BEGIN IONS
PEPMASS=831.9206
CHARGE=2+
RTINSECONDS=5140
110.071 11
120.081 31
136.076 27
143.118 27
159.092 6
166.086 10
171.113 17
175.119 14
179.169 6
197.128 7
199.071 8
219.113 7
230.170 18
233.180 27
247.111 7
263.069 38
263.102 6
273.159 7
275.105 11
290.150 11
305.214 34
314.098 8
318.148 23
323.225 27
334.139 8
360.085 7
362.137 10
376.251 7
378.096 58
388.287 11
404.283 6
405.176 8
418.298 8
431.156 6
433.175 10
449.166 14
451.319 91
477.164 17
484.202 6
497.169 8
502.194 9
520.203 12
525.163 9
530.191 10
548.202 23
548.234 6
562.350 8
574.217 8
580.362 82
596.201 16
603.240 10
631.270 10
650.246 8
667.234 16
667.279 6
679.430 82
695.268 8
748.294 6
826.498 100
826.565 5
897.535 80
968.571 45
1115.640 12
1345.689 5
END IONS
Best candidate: AVM[Oxidation]DDFAAFVEK[TMTpro]
Match confidence: very high
Elemental formula: C69[13C]7H116N14[15N]2O23S | Calculated mass: 1661.8295 Da | Precursor mass error: -1.7 ppm | Intensity explained: 74% | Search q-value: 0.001 | Protein's organism: Homo sapiens | Observed mass: 1661.827 Da | Residues whose order the peaks leave open: A1-V2
Peak annotations: imm. F = 120.081 | a2 = 143.118 | b2 = 171.113 | int. FA = 219.113 | int. VM[Oxidation] = 247.111 | int. M[Oxidation]D = 263.069 | int. DF = 263.102 | a3 = 290.150 | intact tag = 305.214 | b3 = 318.148 | int. DFA = 334.139 | int. VM[Oxidation]D = 362.137 | int. M[Oxidation]DD = 378.096 | a4 = 405.176 | b4 = 433.175 | int. DDFA = 449.166 | y1 = 451.319 | int. VM[Oxidation]DD = 477.164 | b5-CH4SO = 484.202 | a5 = 520.203 | int. M[Oxidation]DDF = 525.163 | b5-H2O = 530.191 | b5 = 548.202 | y2-H2O = 562.350 | y2 = 580.362 | b6-CH4SO = 631.270 | a6 = 667.279 | y3 = 679.430 | b6 = 695.268 | b7-H2O = 748.294 | y4 = 826.498 | y5 = 897.535 | y6 = 968.571 | y7 = 1115.640 | y9 = 1345.689

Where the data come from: Source organism: Homo sapiens. The peptides result from digestion with trypsin. The fragmentation method was HCD, and the measurements were made on Orbitrap Exploris 480.